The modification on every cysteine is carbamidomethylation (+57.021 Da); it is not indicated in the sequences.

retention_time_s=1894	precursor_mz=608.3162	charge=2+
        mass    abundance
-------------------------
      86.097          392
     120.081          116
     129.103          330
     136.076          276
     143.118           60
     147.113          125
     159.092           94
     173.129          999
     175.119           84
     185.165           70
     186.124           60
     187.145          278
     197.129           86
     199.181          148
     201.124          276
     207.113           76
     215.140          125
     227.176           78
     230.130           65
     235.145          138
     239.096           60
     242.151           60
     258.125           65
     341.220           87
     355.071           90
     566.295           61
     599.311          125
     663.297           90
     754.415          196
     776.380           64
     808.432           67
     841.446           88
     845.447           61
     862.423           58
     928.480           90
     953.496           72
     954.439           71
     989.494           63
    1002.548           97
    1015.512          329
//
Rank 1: SLSSSPAYYIK [very high]
Mods: none | Monoisotopic mass: 1214.6183 Da | Explained intensity: 56% | Precursor neutral mass: 1214.618 Da
Interpreted peaks: 86.097: Imm-L/I | 129.103: y1-18 | 136.076: Imm-Y | 147.113: y1 | 173.129: a2 | 201.124: b2 | 599.311: precursor-18^2+ | 754.415: y6 | 841.446: y7 | 928.480: y8 | 1015.512: y9
Probably mixed in: IINVLGSDGKAE [z=2] - 227.176: b2 | 341.220: b3 | 663.297: y7 | 776.380: y8 | 989.494: y10

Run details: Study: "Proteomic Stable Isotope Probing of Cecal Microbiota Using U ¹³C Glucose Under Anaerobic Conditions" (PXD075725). Peptides were generated by digestion with trypsin. The spectra come from Orbitrap Fusion Lumos, and fragmentation was by HCD.